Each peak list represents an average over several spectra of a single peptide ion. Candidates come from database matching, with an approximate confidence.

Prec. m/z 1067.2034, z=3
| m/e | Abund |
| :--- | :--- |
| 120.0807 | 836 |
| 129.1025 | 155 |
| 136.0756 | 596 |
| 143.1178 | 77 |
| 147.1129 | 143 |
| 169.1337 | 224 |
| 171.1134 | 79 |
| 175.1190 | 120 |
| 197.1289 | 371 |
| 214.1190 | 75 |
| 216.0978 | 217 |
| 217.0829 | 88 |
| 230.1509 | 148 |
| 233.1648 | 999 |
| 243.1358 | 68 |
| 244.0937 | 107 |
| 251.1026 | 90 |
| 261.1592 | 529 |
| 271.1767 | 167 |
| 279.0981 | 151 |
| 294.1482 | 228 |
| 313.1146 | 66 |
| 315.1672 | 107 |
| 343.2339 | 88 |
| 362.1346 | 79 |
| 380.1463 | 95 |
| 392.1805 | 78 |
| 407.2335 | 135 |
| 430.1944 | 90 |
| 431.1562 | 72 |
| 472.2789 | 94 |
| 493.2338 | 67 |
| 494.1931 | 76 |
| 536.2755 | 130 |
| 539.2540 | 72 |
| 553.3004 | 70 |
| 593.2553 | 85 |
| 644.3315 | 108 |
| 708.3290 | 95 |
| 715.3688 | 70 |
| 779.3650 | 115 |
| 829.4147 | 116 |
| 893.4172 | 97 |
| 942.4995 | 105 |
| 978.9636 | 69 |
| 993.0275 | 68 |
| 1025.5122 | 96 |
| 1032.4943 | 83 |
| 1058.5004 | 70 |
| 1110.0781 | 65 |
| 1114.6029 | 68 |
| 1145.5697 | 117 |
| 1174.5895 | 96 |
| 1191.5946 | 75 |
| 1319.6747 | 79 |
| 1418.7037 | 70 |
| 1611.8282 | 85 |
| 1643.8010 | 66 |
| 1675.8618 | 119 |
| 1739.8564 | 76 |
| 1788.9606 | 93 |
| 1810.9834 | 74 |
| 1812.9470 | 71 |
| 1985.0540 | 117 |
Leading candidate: FLYDTNVGAGLPVIENLQNLLNAGDELM(ox)K and a sodium ion in place of a proton (+21.982 Da), position not fixed by the fragments
Estimated confidence: 90%
From protein: Bifunctional aspartokinase/homoserine dehydrogenase 1 (thrA, P00561); Protein positions: 603-631
Fragment assignments:
- 233.1648: a2
- 120.0807: immonium F
- 136.0756: immonium Y
- 261.1592: b2
- 197.1289: int PV
- 294.1482: y2
- 169.1337: int PV-CO
- 216.0978: int TN
- 129.1025: y1-H2O
- 279.0981: int YD
- 230.1509: y2-CH4SO
- 147.1129: y1
- 407.2335: y3
- 536.2755: y4
- 1145.5697: y21++
- 1985.0540: y18-CH4SO
- 829.4147: y8-CH4SO
- 779.3650: y7
- 644.3315: y6-CH4SO
- 244.0937: int AGD
- 315.1672: int TNV
- 942.4995: y9-CH4SO
- 893.4172: y8
- 380.1463: int YDT
- 708.3290: y6
- 472.2789: y4-CH4SO
- 430.1944: int DTNV
- 251.1026: int YD-CO
- 343.2339: y3-CH4SO
- 217.0829: int DT
- 1611.8282: b15
- 171.1134: int GL
- 362.1346: int YDT-H2O
- 392.1805: int LYD
- 143.1178: int GL-CO
- 494.1931: int YDTN
- 1739.8564: y15
- 214.1190: int NV
- 539.2540: b4
- 715.3688: y7-CH4SO
- 243.1358: int EL
- 493.2338: int LYDT
- 1110.0781: y20++

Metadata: The sample under study is from Escherichia coli. Fragmentation = HCD.